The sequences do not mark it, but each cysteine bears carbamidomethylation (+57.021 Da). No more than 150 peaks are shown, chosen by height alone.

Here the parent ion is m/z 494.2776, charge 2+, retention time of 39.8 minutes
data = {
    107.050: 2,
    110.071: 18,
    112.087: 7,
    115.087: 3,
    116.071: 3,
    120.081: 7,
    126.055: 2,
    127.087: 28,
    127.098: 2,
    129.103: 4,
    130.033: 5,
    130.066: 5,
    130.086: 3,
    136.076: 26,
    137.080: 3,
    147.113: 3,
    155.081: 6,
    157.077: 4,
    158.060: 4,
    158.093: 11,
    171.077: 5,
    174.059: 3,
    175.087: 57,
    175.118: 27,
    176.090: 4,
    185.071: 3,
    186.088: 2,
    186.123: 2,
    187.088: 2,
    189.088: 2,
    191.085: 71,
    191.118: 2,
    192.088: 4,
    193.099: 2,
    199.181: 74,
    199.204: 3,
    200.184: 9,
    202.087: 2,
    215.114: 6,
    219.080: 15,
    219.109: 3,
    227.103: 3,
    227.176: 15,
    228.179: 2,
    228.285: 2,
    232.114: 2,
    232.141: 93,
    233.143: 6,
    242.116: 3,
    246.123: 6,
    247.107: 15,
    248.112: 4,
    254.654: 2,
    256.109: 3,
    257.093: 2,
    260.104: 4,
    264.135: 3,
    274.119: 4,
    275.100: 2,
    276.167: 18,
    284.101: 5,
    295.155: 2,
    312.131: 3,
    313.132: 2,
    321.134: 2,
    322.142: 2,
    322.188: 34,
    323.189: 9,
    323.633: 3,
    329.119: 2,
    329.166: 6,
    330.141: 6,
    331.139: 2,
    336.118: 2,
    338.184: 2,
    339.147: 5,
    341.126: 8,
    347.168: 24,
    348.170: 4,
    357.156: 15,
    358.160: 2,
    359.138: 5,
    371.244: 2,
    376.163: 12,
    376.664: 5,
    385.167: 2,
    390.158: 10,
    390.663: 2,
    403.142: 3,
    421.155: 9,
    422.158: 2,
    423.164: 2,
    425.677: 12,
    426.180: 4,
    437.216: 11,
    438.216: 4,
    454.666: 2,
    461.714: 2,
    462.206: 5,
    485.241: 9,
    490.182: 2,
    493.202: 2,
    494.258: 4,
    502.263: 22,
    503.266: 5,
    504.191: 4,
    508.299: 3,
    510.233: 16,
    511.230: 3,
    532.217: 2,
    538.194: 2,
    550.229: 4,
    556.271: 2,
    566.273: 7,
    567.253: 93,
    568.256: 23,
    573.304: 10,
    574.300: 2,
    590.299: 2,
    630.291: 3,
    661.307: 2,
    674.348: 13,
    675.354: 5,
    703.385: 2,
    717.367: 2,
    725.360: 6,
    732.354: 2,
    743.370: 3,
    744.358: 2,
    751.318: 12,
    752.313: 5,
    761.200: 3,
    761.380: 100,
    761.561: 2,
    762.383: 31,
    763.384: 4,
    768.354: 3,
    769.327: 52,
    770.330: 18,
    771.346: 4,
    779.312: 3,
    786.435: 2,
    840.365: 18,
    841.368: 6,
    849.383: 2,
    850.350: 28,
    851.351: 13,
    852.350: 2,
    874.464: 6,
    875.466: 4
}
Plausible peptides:
  LISTAPETR (very strong)
Matched intensity: 27% | Bonds covered: 7 of 8 | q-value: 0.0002 | Observed mass: 986.541 Da
Peak assignments:
  175.12 y1+
  276.17 y2+
  502.26 y4+
  573.30 y5+
  674.35 y6+
  761.38 y7+
  874.46 y8+
  227.18 b2+
  158.09 y1-NH3+
  485.24 y4-NH3+
  556.27 y5-NH3+
  329.17 y6-NH3++
  743.37 y7-H2O+
  744.36 y7-NH3+
  199.18 a2+
  112.09 imm. R-NH3
  200.18 a2+ isotope
  228.18 b2+ isotope
  503.27 y4+ isotope
  675.35 y6+ isotope
  762.38 y7+ isotope
  763.38 y7+ 2nd isotope
  875.47 y8+ isotope

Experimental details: The sample was sourced from Bombyx mori. The sample: material: whole animal; time: egg, freshly laid (white); stage: egg. Protein digestion was performed with trypsin. Precursors were fragmented using HCD; instrument: Orbitrap Exploris 480.